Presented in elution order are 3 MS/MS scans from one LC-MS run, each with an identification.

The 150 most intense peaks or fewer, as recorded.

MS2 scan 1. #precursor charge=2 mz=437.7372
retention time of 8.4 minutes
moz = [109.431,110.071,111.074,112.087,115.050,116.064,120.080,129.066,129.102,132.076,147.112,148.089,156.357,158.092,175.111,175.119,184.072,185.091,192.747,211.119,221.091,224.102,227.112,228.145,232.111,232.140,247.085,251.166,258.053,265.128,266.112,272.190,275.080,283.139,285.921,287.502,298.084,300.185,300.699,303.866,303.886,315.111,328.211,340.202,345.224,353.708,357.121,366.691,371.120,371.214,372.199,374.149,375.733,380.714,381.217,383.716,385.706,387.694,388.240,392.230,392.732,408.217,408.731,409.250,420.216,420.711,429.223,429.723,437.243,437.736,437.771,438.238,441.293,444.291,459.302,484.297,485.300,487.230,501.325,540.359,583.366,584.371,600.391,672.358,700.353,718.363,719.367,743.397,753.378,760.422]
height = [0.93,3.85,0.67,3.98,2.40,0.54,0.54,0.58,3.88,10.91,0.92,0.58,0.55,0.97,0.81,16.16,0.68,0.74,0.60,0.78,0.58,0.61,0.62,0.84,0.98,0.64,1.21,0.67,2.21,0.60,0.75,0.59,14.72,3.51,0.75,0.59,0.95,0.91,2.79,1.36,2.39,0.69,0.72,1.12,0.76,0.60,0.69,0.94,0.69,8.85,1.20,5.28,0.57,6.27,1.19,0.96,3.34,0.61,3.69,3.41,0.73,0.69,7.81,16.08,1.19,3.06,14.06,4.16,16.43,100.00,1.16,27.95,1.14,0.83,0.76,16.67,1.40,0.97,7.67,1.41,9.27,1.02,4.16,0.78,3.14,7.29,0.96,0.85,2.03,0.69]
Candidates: {"NC[+57.0215]VIGRR": 0.99}
Precursor error: -0.5 ppm
Fragment matches: 437.736 prec²⁺; 438.238 prec²⁺ 13C; 484.297 y4-NH3; 175.119 y1; 275.080 b2; 429.223 prec-NH3²⁺; 583.366 y5-NH3; 371.214 y3-NH3; 501.325 y4; 380.714 y6²⁺; 374.149 b3; 429.723 prec-NH3²⁺ 13C; 600.391 y5; 112.087 Imm-R-NH3; 388.240 y3; 700.353 b6; 300.699 y5²⁺; 258.053 b2-NH3; 485.300 y4-NH3 13C; 247.085 a2; 372.199 y6-NH3²⁺; 381.217 y6²⁺ 13C; 584.371 y5-NH3 13C; 487.230 b4; 158.092 y1-NH3; 743.397 y6-NH3; 672.358 a6; 760.422 y6; 357.121 b3-NH3; 251.166 y4²⁺

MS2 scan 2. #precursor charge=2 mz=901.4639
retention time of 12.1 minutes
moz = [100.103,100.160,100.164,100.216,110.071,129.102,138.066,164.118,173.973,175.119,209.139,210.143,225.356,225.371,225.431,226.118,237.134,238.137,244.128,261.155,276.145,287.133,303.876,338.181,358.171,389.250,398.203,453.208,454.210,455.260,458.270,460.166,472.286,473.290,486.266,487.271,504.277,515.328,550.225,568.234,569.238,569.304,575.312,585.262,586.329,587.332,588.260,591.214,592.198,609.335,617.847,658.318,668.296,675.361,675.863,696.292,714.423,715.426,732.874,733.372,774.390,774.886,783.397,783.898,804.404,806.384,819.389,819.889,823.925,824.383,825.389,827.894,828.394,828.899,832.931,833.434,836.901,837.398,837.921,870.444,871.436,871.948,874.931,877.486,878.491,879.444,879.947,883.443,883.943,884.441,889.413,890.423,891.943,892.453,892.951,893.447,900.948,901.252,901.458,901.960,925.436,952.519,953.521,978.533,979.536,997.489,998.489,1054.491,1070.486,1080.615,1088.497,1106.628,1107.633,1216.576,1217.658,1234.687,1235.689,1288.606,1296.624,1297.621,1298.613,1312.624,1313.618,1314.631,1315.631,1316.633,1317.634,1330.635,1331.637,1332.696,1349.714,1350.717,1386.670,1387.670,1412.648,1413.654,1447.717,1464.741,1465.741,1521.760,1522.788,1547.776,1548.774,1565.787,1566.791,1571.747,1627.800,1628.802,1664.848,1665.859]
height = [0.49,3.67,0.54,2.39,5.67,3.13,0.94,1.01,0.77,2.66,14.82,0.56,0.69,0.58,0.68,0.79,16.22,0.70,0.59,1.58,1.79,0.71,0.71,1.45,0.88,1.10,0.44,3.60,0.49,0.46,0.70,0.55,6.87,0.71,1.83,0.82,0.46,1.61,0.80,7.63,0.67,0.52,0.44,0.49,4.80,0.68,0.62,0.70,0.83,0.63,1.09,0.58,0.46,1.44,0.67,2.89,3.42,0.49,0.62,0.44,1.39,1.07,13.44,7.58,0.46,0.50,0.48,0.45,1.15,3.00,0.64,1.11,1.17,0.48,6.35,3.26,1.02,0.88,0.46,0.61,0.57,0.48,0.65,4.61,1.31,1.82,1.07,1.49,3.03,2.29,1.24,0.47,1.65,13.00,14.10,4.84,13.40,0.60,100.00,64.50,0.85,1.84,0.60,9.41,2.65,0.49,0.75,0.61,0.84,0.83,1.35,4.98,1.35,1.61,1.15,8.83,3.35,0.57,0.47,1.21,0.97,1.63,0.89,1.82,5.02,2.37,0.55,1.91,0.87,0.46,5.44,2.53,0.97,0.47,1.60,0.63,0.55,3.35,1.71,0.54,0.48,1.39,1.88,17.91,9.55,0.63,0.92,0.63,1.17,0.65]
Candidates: {"HVTDDQKTYKNPSLR": 0.99}
Precursor error: +0.8 ppm
Fragment matches: 901.458 prec²⁺; 901.960 prec²⁺ 13C; 1565.787 y13; 237.134 b2; 209.139 a2; 892.951 prec-H2O²⁺ 13C; 783.397 y13²⁺; 892.453 prec-H2O²⁺; 1566.791 y13 13C; 978.533 y8; 1234.687 y10; 568.234 b5; 783.898 y13²⁺ 13C; 472.286 y4; 832.931 y14²⁺; 110.071 Imm-H; 1349.714 y11; 1106.628 y9; 893.447 prec-H2O²⁺ 13C2; 586.329 y5; 877.486 y7; 453.208 b4; 714.423 y6; 1464.741 y12; 1235.689 y10 13C; 833.434 y14²⁺ 13C; 824.383 b7; 696.292 b6; 175.119 y1; 979.536 y8 13C; 1350.717 y11 13C; 1330.635 b11; 1548.774 y13-H2O 13C; 1465.741 y12 13C; 1312.624 b11-H2O; 338.181 b3; 675.361 y11²⁺; 1547.776 y13-H2O; 774.390 y13-H2O²⁺; 1107.633 y9 13C; 1088.497 b9; 878.491 y7 13C; 1664.848 y14; 823.925 y14-H2O²⁺; 1217.658 y10-NH3; 617.847 y10²⁺; 774.886 y13-H2O²⁺ 13C; 1627.800 b14; 1313.618 b11-H2O 13C; 1331.637 b11 13C; 925.436 b8; 1070.486 b9-H2O; 550.225 b5-H2O; 473.290 y4 13C; 238.137 b2 13C; 587.332 y5 13C; 675.863 y11²⁺ 13C; 569.238 b5 13C; 1665.859 y14 13C; 825.389 b7 13C; 609.335 y10-NH3²⁺; 1628.802 b14 13C; 732.874 y12²⁺; 210.143 a2 13C; 460.166 internal TDDQ; 1447.717 y12-NH3; 569.304 y5-NH3; 806.384 b7-H2O; 715.426 y6 13C; 454.210 b4 13C; 668.296 a6; 455.260 y4-NH3; 1332.696 y11-NH3; 733.372 y12²⁺ 13C

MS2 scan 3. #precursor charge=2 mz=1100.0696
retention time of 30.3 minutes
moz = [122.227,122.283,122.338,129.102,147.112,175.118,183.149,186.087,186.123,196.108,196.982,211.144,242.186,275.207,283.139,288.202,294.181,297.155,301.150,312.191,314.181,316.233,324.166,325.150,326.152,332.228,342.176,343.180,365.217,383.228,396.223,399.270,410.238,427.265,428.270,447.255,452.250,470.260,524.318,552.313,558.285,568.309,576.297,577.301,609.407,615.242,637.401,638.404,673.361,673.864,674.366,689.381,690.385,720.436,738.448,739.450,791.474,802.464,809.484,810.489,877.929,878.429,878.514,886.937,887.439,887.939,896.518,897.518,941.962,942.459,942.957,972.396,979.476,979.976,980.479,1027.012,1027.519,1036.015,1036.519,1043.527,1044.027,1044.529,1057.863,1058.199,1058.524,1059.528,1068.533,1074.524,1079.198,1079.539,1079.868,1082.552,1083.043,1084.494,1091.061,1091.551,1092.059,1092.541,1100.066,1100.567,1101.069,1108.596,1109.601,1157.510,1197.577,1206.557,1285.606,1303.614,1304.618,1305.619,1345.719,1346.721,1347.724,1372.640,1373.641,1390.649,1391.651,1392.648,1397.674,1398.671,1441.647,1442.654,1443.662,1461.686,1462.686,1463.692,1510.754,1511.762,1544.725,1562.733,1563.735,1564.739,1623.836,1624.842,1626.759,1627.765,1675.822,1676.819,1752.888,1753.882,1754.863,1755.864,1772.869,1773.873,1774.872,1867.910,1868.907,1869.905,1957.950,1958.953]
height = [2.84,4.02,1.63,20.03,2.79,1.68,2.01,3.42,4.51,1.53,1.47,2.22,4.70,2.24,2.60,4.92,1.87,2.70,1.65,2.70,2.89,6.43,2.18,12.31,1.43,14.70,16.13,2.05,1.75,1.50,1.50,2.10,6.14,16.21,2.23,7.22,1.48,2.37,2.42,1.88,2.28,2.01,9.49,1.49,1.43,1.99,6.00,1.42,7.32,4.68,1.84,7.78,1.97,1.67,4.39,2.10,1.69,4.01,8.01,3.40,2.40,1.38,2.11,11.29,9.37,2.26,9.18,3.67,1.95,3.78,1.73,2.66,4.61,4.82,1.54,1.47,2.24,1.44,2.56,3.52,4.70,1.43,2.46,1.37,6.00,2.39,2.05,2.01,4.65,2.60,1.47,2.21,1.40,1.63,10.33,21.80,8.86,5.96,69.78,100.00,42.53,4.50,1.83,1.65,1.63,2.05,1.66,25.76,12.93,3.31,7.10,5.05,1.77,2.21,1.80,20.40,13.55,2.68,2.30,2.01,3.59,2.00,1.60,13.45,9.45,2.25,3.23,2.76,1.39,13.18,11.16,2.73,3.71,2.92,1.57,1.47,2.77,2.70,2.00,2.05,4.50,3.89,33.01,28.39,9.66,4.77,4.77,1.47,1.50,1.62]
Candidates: {"LKGQPLTASPDC[+57.0215]EIIEDGKK": 0.99}
Precursor error: -0.3 ppm
Fragment matches: 1100.567 prec²⁺ 13C; 1100.066 prec²⁺; 1101.069 prec²⁺ 13C2; 1772.869 y16; 1773.873 y16 13C; 1303.614 y11; 1390.649 y12; 129.102 y1-H2O; 427.265 b4; 332.228 y3; 1391.651 y12 13C; 1461.686 y13; 1562.733 y14; 1304.618 y11 13C; 886.937 y16²⁺; 1563.735 y14 13C; 1091.061 prec-H2O²⁺; 1774.872 y16 13C2; 576.297 y5; 1462.686 y13 13C; 887.439 y16²⁺ 13C; 896.518 b9; 809.484 b8; 689.381 y6; 447.255 y4; 410.238 b4-NH3; 637.401 b6; 979.976 y18²⁺ 13C; 1867.910 b17; 1868.907 b17 13C; 242.186 b2; 1044.027 y19²⁺ 13C; 979.476 y18²⁺; 186.123 internal KG; 1108.596 b11; 1754.863 y16-H2O; 738.448 b7; 802.464 y7; 1755.864 y16-H2O 13C; 942.459 y17-NH3²⁺; 1623.836 b15; 897.518 b9 13C; 1043.527 y19²⁺; 186.087 internal GQ; 810.489 b8 13C; 1305.619 y11 13C2; 1510.754 b14; 1624.842 b15 13C; 314.181 internal KGQ; 147.112 y1; 1675.822 y15; 1511.762 b14 13C; 1564.739 y14 13C2; 312.191 internal PLT; 1676.819 y15 13C; 1392.648 y12 13C2; 283.139 internal GQP; 524.318 b5; 877.929 y16-H2O²⁺; 470.260 internal PLTAS; 1397.674 b13; 558.285 y5-H2O; 887.939 y16²⁺ 13C2; 1463.692 y13 13C2; 1027.519 b19²⁺ 13C; 275.207 y2; 428.270 b4 13C; 211.144 internal PL; 1372.640 y12-H2O; 878.514 b9-H2O; 399.270 a4; 739.450 b7 13C; 1753.882 b16 13C; 1206.557 y10; 1398.671 b13 13C; 183.149 internal PL-CO; 1752.888 b16; 615.242 internal PDC[+57.0215]EI; 690.385 y6 13C; 941.962 y17-H2O²⁺; 294.181 internal PLT-H2O; 1109.601 b11 13C; 1373.641 y12-H2O 13C; 942.957 y17-NH3²⁺ 13C; 791.474 b8-H2O; 720.436 b7-H2O; 1285.606 y11-H2O; 301.150 internal DGK; 1958.953 y18 13C; 980.479 y18²⁺ 13C2; 383.228 internal PLTA; 396.223 internal GQPL; 1957.950 y18; 577.301 y5 13C; 1027.012 b19²⁺; 1869.905 b17 13C2; 1044.529 y19²⁺ 13C2; 609.407 a6; 638.404 b6 13C; 1544.725 y14-H2O; 878.429 y16-H2O²⁺ 13C

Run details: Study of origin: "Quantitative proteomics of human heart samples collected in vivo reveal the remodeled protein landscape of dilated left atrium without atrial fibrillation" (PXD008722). The analysed material came from Homo sapiens. Sample conditions: material: right atrium biopsy; clinical group: mitral valve regurgitation; fraction: 12. Cleaved with trypsin. Recorded with HCD fragmentation (instrument: Q Exactive).